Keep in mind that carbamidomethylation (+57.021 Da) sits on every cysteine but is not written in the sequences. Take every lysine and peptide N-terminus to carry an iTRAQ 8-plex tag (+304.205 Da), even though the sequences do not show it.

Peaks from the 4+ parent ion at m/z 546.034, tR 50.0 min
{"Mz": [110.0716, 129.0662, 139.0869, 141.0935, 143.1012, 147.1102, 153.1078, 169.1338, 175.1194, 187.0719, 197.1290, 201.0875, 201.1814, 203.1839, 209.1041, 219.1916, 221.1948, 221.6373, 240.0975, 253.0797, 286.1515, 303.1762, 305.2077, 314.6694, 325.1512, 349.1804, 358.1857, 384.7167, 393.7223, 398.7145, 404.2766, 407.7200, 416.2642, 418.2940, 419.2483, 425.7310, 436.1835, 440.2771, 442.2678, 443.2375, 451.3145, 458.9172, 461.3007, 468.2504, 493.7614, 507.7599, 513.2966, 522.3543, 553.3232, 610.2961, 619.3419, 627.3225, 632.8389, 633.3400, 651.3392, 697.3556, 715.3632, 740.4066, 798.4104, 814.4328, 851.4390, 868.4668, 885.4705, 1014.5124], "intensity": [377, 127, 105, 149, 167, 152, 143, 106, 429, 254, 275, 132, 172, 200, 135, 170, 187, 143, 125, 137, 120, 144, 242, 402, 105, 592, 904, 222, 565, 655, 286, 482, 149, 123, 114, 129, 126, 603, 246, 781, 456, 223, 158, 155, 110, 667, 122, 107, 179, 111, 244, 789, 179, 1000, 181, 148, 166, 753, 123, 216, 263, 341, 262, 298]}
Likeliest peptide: HADSVAELGEQID[Dehydrated]NLQR
Confidence in the match: 0.85
Other contenders: something else 0.15
Theoretical neutral mass: 2180.1129 Da
Bond coverage: 12 of 16
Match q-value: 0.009
Stretches of unproven order: A2-D3, L8-E10, D13-N14
Peak annotations:
358.1857 → b(4)^2
627.3225 → y(5)
443.2375 → b(6)^2
740.4066 → y(6)
507.7599 → b(7)^2
398.7145 → b(5)-18^2
349.1804 → b(4)-18^2
407.7200 → b(5)^2
175.1194 → y(1)
314.6694 → b(3)^2
110.0716 → H immonium
868.4668 → y(7)
1014.5124 → b(7)
851.4390 → y(7)-17
885.4705 → b(6)
187.0719 → internal AD
442.2678 → b(1)
814.4328 → b(5)
715.3632 → b(4)
416.2642 → y(3)
697.3556 → b(4)-18
303.1762 → y(2)
221.6373 → b(1)^2
201.0875 → internal AE
425.7310 → y(7)-18^2
286.1515 → y(2)-17
610.2961 → y(5)-17
325.1512 → internal ID[Dehydrated]N

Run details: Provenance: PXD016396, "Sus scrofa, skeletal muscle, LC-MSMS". Derived from Sus scrofa domesticus. The sample: run type: fraction series; strain: Duroc x Landrace x Large White crossbred; material: longissimus dorsi skeletal muscle; multiplexed diets: control (1.31% lysine), lysine deficiency (0.83% lysine), lysine rescue, pooled reference; fraction: 10. Proteolysis: trypsin. Instrument used: Orbitrap Fusion. Fragmentation used: HCD.